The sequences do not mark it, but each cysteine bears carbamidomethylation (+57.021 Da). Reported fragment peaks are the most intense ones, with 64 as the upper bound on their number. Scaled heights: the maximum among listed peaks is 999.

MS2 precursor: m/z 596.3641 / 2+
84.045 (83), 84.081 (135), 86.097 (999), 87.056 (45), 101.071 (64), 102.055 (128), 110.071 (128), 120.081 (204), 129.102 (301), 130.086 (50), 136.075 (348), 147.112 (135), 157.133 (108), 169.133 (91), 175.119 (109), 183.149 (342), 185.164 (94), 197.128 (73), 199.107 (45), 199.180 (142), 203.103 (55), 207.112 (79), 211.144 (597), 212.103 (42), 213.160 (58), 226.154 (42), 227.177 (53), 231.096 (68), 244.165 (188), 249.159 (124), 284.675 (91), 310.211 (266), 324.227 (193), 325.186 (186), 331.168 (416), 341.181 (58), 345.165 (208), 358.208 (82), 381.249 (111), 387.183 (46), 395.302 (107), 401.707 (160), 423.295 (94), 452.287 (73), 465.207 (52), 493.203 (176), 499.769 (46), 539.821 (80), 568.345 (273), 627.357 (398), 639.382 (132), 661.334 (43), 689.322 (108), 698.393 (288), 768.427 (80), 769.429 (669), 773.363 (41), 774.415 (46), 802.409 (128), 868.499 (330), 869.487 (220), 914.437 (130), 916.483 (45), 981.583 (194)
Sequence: LPLVAAPIQNR (0.99)
Monoisotopic mass: 1190.7135 Da
Peaks accounted for: 84.05 is Q-NH3 immonium | 86.10 is L/I immonium | 87.06 is N immonium | 101.07 is Q immonium | 175.12 is y1 | 183.15 is a2 | 185.16 is int(LV-CO) | 211.14 is b2 | 213.16 is int(LV) | 310.21 is int(PLV) | 324.23 is b3 | 381.25 is int(PLVA) | 395.30 is a4 | 423.30 is b4 | 452.29 is int(PLVAA) | 539.82 is y10++ | 627.36 is y5 | 698.39 is y6 | 769.43 is y7 | 868.50 is y8 | 981.58 is y9

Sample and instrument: The sample analysed here came from Nasonia vitripennis. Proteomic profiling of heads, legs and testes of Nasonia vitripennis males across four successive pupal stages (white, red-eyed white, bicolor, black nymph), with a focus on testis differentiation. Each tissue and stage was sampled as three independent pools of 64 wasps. Protein digestion was performed with trypsin. The measurements were made on Q Exactive HF.